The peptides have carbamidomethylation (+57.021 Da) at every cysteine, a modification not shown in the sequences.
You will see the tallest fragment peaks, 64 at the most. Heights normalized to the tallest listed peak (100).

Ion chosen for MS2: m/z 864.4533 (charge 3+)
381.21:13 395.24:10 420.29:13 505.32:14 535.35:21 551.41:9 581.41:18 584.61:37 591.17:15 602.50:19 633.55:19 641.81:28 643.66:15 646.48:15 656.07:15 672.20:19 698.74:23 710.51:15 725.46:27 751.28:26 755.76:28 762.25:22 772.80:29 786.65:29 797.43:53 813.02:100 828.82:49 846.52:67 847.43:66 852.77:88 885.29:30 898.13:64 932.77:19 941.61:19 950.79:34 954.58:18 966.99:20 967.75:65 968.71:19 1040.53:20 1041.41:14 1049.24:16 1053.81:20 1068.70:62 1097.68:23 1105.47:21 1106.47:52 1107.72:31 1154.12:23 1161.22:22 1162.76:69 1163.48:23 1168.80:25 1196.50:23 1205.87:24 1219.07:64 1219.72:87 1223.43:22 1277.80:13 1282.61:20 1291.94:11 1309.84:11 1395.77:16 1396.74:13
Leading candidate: ALLDHEQFNVDIQTGLSEEALIK(+8.01)
Conf.: very high, 99%
PTMs: a heavy SILAC label on K23
Formula: C108[13C]6H183N27[15N]2O39
Theoretical neutral mass: 2590.3370 Da
Explained intensity: 42%
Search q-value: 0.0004
Protein match: D-3-phosphoglycerate dehydrogenase (serA, A0A0H3KDB7)
Protein positions: 19-41
Taxon: Staphylococcus aureus
Fragment assignments: 381.21 [y3], 581.41 [y5], 710.51 [y6], 797.43 [y7], 967.75 [y9], 1309.84 [y12], 954.58 [b8], 584.61 [b10^2], 1282.61 [b11], 641.81 [b11^2], 1395.77 [b12], 698.74 [b12^2], 813.02 [b14^2], 898.13 [b16^2], 941.61 [b17^2], 1106.47 [b20^2], 1162.76 [b21^2], 1219.07 [b22^2], 932.77 [b17-H2O^2], 1068.70 [y10 or b9], 968.71 [y9 M+1], 1396.74 [b12 M+1]

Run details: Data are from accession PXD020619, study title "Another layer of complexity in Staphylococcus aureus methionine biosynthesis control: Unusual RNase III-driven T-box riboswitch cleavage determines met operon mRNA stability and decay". Sample organism: Staphylococcus aureus subsp. aureus str. Newman. Experimental condition: strain: Newman; material: cells; medium: chemically defined medium without methionine; treatment: methionine addition after methionine deprivation; dose: 10 mM methionine. Cleaved with trypsin. Fragment m/z values are accurate only to about 0.5.